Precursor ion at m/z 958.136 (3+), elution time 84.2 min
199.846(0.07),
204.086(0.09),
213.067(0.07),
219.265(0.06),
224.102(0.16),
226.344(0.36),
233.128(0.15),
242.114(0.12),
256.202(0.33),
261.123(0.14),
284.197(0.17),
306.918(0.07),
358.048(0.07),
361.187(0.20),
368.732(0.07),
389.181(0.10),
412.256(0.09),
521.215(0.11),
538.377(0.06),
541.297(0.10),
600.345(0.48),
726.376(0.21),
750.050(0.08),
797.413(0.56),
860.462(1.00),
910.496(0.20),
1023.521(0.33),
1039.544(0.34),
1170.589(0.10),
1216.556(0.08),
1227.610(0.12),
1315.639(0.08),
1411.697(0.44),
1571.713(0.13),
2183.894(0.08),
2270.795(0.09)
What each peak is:
860.462,y7
797.413,b7
600.345,y5
1411.697,y12
1039.544,b9
256.202,a2
1023.521,y8
726.376,b6
910.496,b8
284.197,b2
224.102,internal-PSG-H2O
233.128,internal-YP-CO
261.123,internal-YP
1571.713,y13
1227.610,y10
242.114,internal-PSG
541.297,b4
389.181,internal-PSGF
1170.589,y9
412.256,b3
Assignment: (+57.02)-LLQEGQALEYVC(+57.02)PSGFYPYPVQTR
Conf.: fair

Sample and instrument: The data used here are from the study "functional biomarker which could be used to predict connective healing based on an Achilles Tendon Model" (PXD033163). Species sampled: Homo sapiens. Recorded for this sample: material: Achilles tendon biopsy; clinical group: acute Achilles tendon rupture; method: C18 nanoLC, Q Exactive HF, data-dependent HCD. Digest: trypsin. Dissociation method: HCD.